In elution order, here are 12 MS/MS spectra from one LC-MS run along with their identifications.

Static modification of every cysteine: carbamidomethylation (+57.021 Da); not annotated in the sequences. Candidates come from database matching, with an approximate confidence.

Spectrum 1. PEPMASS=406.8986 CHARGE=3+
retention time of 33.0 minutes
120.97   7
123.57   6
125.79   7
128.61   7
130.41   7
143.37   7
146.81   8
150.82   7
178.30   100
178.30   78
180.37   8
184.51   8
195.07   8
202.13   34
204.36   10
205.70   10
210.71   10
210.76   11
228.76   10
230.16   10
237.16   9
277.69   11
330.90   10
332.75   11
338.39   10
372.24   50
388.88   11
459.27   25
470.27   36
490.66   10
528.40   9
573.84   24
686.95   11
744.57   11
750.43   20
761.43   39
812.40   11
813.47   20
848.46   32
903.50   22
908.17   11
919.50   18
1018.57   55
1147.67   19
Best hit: TLTHYKSAVKA, 99%
Peak labels: 1018.57 [c(9)], 372.24 [z(4)], 761.43 [c(6)], 470.27 [c(4)], 202.13 [z(2)], 848.46 [c(7)], 459.27 [z(5)], 573.84 [c(10)(2+)], 903.50 [y(8)], 750.43 [z(7)], 919.50 [c(8)]

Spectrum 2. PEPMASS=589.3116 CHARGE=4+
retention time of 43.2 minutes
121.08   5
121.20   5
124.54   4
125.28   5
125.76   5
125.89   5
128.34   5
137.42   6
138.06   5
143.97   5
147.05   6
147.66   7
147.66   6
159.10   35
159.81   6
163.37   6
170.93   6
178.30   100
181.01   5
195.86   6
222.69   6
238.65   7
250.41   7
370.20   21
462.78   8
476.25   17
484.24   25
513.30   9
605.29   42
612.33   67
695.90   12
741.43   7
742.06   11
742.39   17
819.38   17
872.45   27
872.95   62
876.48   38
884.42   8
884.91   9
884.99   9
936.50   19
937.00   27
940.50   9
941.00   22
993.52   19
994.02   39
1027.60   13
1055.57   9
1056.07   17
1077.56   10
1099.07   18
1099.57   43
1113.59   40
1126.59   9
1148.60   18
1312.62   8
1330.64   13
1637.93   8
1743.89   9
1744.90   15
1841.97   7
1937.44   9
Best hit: NDTKEDVFVHQTAIKKNNPR, 99%
Peak labels: 612.33 [z(5)], 1099.57 [c(19)(2+)+i], 605.29 [c(5)], 994.02 [c(17)(2+)+i], 159.10 [z(1)], 937.00 [c(16)(2+)+i], 872.45 [c(15)(2+)], 484.24 [z(4)], 370.20 [z(3)], 993.52 [c(17)(2+)], 936.50 [c(16)(2+)], 1099.07 [c(19)(2+)], 742.39 [z(19)(3+)+i], 476.25 [c(4)], 819.38 [c(7)], 1744.90 [c(15)+i], 1330.64 [c(11)], 742.06 [z(19)(3+)], 513.30 [z(9)(2+)], 940.50 [z(16)(2+)], 1743.89 [c(15)], 462.78 [z(8)(2+)], 741.43 [z(6)+H]

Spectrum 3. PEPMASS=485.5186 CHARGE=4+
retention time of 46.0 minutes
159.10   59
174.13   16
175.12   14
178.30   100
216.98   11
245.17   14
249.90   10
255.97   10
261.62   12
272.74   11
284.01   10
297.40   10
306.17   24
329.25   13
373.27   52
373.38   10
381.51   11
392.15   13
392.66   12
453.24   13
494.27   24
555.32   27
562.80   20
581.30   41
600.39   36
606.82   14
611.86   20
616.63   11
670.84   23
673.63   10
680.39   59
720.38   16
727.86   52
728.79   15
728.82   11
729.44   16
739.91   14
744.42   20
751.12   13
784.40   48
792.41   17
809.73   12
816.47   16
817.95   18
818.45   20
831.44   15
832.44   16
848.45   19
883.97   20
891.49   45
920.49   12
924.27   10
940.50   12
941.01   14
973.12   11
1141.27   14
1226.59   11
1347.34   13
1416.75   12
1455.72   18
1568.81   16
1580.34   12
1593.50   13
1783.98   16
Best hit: RAKLNESHRLHQFFR, 99%
Peak labels: 159.10 [z(1)], 680.39 [c(11)(2+)], 373.27 [c(3)], 727.86 [z(11)(2+)], 784.40 [z(12)(2+)], 891.49 [c(14)(2+)], 581.30 [z(4)], 600.39 [c(5)], 555.32 [c(9)(2+)], 494.27 [z(7)(2+)], 306.17 [z(2)], 670.84 [z(10)(2+)], 611.86 [c(10)(2+)], 883.97 [z(14)(2+)], 818.45 [c(13)(2+)+i], 562.80 [z(8)(2+)], 744.42 [c(12)(2+)], 848.45 [z(13)(2+)], 817.95 [c(13)(2+)], 1455.72 [z(11)+H], 729.44 [c(6)], 174.13 [c(1)], 1568.81 [z(12)+H], 832.44 [z(6)+H], 816.47 [c(7)], 831.44 [z(6)], 245.17 [c(2)], 175.12 [y(1)], 453.24 [z(3)]

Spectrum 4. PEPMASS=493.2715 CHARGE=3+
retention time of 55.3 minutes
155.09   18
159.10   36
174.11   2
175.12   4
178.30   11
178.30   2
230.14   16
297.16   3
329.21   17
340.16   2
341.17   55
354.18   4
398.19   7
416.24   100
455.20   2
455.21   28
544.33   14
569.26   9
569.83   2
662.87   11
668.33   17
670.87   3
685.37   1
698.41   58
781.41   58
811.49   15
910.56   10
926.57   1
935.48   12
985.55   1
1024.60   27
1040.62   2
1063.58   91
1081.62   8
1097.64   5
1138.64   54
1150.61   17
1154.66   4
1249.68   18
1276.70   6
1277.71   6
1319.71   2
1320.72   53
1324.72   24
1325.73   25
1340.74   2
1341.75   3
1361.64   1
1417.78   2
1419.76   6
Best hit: HWGGNVLGPKSVAR, 99%
Peak labels: 416.24 [z(4)], 1063.58 [c(10)], 781.41 [c(7)], 698.41 [z(7)], 341.17 [c(2)], 1138.64 [z(12)], 1320.72 [c(13)], 159.10 [z(1)], 455.21 [c(4)], 1024.60 [z(10)], 1325.73 [z(13)+H], 1324.72 [z(13)], 1249.68 [c(12)], 155.09 [c(1)], 329.21 [z(3)], 668.33 [c(6)], 1150.61 [c(11)], 230.14 [z(2)], 811.49 [z(8)], 544.33 [z(5)], 935.48 [c(9)], 662.87 [z(13)(2+)], 910.56 [z(9)], 569.26 [c(5)], 1081.62 [z(11)], 398.19 [c(3)], 1097.64 [y(11)], 175.12 [y(1)], 1154.66 [y(12)], 1341.75 [y(13)+i], 1040.62 [y(10)], 340.16 [c(2)-H], 569.83 [z(12)(2+)], 1340.74 [y(13)], 1319.71 [c(13)-H], 926.57 [y(9)]

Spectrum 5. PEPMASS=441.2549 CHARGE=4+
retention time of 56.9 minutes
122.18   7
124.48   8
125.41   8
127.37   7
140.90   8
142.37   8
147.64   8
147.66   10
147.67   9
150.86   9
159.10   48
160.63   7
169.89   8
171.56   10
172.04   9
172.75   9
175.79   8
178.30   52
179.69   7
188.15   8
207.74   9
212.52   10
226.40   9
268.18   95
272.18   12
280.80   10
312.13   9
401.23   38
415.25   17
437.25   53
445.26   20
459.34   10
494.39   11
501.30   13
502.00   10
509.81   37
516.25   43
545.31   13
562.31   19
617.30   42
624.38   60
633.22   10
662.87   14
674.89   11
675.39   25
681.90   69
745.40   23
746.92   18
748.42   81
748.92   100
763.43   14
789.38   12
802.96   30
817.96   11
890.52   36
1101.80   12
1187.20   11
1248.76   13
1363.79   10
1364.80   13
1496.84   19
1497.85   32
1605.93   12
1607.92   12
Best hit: IHFFLSKKKTDELR, 99%
Peak labels: 748.92 [z(12)(2+)+i], 268.18 [c(2)], 748.42 [z(12)(2+)], 681.90 [c(11)(2+)], 624.38 [c(10)(2+)], 437.25 [z(7)(2+)], 159.10 [z(1)], 516.25 [z(4)], 617.30 [z(5)], 401.23 [z(3)], 509.81 [c(8)(2+)], 890.52 [c(7)], 1497.85 [z(12)+H+i], 802.96 [c(13)(2+)], 675.39 [c(5)], 745.40 [z(6)], 1496.84 [z(12)+H], 562.31 [c(4)], 415.25 [c(3)], 501.30 [z(8)(2+)], 272.18 [z(2)], 674.89 [z(11)(2+)]

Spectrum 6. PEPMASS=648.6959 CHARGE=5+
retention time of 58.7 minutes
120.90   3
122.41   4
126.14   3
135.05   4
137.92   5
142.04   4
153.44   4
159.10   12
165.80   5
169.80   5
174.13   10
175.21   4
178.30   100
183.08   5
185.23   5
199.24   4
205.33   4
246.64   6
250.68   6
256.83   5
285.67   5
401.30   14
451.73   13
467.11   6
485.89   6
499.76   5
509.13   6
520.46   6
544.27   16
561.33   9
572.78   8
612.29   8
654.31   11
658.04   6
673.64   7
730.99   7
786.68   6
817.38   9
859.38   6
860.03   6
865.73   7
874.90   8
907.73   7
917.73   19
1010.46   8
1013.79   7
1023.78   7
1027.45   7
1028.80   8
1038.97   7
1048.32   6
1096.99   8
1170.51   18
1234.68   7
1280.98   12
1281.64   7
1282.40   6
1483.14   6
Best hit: RKVCYYYDGDVGNYYYGQGHPM[Oxidation]KPHR, 90%
Peak labels: 544.27 [z(9)(2+)], 401.30 [c(3)], 451.73 [z(7)(2+)], 159.10 [z(1)], 654.31 [z(11)(2+)], 174.13 [c(1)], 817.38 [z(13)(2+)], 561.33 [c(4)], 572.78 [z(10)(2+)], 730.99 [z(19)(3+)], 673.64 [z(17)(3+)]

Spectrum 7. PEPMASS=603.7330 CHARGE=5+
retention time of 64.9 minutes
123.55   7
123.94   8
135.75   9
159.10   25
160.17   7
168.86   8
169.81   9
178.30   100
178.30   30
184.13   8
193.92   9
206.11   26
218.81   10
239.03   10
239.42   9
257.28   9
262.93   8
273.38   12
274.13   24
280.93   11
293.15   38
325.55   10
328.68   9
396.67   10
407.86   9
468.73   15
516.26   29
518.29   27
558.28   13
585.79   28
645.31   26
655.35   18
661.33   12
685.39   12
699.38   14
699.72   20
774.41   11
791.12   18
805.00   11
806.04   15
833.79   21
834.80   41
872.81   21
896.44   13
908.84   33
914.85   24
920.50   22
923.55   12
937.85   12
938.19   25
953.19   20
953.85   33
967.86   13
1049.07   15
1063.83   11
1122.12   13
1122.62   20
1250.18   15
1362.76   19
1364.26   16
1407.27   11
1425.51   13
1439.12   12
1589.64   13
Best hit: TSSKPHKHLPPAALHLIAYYKENKDR, 99%
Peak labels: 293.15 [c(3)], 516.26 [z(4)], 585.79 [z(9)(2+)], 518.29 [c(5)], 645.31 [z(5)], 206.11 [c(2)], 159.10 [z(1)], 914.85 [c(24)(3+)], 274.13 [z(2)], 920.50 [c(8)], 699.72 [z(18)(3+)+i], 1122.62 [c(20)(2+)+i], 953.19 [c(25)(3+)], 791.12 [c(21)(3+)], 655.35 [c(6)], 468.73 [z(7)(2+)], 699.38 [z(18)(3+)], 1122.12 [c(20)(2+)], 685.39 [c(13)(2+)], 923.55 [c(17)(2+)], 661.33 [y(5)], 774.41 [z(6)+H]

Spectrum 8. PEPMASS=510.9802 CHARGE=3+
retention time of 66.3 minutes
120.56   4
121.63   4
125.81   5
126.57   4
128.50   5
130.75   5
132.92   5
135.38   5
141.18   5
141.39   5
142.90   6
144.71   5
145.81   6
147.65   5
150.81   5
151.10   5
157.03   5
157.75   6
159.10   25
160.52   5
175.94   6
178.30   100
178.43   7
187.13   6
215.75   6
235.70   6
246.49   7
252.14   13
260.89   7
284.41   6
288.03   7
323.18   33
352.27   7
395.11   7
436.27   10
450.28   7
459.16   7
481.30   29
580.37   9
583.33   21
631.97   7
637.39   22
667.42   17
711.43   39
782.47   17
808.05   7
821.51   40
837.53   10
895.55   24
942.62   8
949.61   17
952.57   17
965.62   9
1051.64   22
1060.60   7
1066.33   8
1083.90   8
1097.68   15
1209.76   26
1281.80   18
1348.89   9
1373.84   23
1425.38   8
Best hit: HPALFKAIGVKPPR, 99%
Peak labels: 821.51 [z(8)], 711.43 [c(6)], 323.18 [c(3)], 481.30 [z(4)], 1209.76 [z(11)], 159.10 [z(1)], 895.55 [c(8)], 1373.84 [c(13)], 637.39 [z(6)], 1051.64 [c(10)], 583.33 [c(5)], 1281.80 [z(12)+H], 949.61 [z(9)], 952.57 [c(9)], 782.47 [c(7)], 1097.68 [z(10)+H], 252.14 [c(2)], 436.27 [c(4)], 837.53 [y(8)], 965.62 [y(9)], 580.37 [z(5)], 126.57 [c(2)(2+)]

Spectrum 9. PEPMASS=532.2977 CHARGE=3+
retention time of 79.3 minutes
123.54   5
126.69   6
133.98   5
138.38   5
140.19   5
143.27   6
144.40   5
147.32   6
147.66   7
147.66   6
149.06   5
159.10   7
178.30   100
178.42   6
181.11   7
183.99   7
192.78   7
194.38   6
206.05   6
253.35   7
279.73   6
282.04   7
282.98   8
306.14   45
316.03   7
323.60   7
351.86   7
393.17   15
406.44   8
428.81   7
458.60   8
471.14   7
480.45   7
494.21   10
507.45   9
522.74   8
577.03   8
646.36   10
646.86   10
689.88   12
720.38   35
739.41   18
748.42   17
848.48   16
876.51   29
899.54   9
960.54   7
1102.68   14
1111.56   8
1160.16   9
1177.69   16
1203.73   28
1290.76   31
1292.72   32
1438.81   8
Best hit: TVSDSIKKLITSM[Oxidation]R, 99%
Peak labels: 306.14 [z(2)], 720.38 [z(6)], 1292.72 [z(11)+H], 1290.76 [c(12)], 876.51 [c(8)], 1203.73 [c(11)], 739.41 [z(13)(2+)], 748.42 [c(7)], 848.48 [z(7)], 1177.69 [z(10)+H], 393.17 [z(3)], 1102.68 [c(10)], 689.88 [z(12)(2+)], 646.86 [z(11)(2+)+i], 494.21 [z(4)], 646.36 [z(11)(2+)], 159.10 [z(1)]

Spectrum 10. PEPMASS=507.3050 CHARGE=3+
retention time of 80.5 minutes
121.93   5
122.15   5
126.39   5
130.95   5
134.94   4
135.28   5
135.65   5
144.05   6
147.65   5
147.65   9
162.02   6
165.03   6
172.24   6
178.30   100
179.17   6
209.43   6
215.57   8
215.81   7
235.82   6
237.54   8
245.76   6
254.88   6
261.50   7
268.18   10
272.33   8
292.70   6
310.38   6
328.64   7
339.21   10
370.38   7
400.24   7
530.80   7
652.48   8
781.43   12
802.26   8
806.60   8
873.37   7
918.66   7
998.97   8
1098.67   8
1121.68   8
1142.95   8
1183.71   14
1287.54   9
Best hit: HLANVTQLVKQLR, 90%
Peak labels: 1183.71 [z(10)+H], 781.43 [c(7)], 339.21 [c(3)], 268.18 [c(2)], 1121.68 [c(10)], 400.24 [z(3)]

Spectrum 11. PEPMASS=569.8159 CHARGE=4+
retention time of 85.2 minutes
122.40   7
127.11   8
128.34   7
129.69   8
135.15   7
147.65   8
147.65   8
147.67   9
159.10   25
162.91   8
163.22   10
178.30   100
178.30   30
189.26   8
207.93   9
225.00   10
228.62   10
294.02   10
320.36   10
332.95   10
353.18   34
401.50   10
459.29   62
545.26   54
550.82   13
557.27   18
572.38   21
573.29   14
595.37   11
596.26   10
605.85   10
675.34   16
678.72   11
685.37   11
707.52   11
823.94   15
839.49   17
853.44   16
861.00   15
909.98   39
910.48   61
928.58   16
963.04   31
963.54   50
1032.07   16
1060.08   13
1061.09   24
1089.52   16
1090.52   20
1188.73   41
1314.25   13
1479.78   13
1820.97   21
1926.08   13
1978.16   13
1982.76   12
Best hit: ALEKIDLKFIDTTSKFGHGR, 90%
Peak labels: 459.29 [c(4)], 910.48 [z(16)(2+)+i], 545.26 [z(10)(2+)], 963.54 [c(17)(2+)+i], 1188.73 [c(10)], 909.98 [z(16)(2+)], 353.18 [z(3)], 963.04 [c(17)(2+)], 159.10 [z(1)], 572.38 [c(5)], 1090.52 [z(10)+H], 557.27 [z(5)], 675.34 [z(12)(2+)], 1089.52 [z(10)], 853.44 [z(15)(2+)], 928.58 [c(8)], 861.00 [c(15)(2+)], 573.29 [y(5)], 1060.08 [c(19)(2+)], 685.37 [z(6)]

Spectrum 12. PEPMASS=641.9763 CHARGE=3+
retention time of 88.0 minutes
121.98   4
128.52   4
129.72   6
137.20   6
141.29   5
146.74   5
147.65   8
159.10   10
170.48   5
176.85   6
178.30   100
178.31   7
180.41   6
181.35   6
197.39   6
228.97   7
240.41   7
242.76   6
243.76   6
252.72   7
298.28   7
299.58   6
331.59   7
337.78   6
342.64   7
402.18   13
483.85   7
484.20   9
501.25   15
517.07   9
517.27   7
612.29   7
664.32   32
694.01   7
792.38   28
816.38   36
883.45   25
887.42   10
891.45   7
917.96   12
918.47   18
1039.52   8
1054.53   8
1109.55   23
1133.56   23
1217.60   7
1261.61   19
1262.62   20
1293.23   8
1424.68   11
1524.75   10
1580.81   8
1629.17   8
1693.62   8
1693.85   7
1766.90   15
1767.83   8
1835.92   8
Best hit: EHTTKYNEIQNDYLR, 90%
Peak labels: 664.32 [z(5)], 792.38 [z(6)], 1133.56 [c(9)], 1262.62 [c(10)+i], 1261.61 [c(10)], 159.10 [z(1)]

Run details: The specimen is from Homo sapiens. HPF1KO U2OS cells, 2 mM H2O2 10 min; whole cell or nuclear soluble lysate; acidic Arg-C Ultra digestion (pH 5, 3 h); anti-mono-ADPr peptide IP; Orbitrap Fusion Lumos with FAIMS, adenine-ion-triggered HCD or ETD fragmentation. The sample: strain: U2OS; material: cells; genotype: HPF1 knockout; treatment: hydrogen peroxide; dose: 2 mM; time: 10 min; extract: whole cell lysate, mono-ADP-ribose peptide enrichment. The protease here was trypsin. Peptides were fragmented with ETD and the spectra were recorded on Orbitrap Fusion Lumos.